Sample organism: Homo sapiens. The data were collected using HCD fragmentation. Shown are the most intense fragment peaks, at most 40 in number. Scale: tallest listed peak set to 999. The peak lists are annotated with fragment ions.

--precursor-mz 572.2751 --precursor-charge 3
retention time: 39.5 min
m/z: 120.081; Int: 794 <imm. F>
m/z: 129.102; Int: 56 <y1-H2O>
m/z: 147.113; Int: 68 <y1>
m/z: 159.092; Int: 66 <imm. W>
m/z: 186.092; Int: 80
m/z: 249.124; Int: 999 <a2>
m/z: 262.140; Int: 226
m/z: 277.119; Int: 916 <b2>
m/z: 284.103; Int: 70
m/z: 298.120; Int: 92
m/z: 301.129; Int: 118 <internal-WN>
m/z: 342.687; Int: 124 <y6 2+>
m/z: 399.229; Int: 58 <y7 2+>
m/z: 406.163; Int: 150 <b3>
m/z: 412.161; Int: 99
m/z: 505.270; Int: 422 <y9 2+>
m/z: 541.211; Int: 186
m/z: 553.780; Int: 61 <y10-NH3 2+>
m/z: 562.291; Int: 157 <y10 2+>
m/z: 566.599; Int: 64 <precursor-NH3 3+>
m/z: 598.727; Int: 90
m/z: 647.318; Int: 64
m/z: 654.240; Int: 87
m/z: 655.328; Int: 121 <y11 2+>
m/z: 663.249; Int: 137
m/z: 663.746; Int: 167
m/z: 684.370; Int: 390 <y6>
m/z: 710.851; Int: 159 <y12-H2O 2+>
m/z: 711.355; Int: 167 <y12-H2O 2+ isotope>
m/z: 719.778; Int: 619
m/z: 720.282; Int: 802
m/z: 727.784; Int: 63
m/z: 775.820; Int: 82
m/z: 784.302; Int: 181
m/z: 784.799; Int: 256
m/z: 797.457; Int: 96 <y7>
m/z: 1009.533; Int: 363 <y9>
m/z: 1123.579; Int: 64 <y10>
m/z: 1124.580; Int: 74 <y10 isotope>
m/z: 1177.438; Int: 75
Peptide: FEEWNPDLPHTTTK (0.99)
Monoisotopic mass: 1713.7999 Da; Error: +2.1 ppm; Backbone bonds with an ion: 7 of 13; Organism: Homo sapiens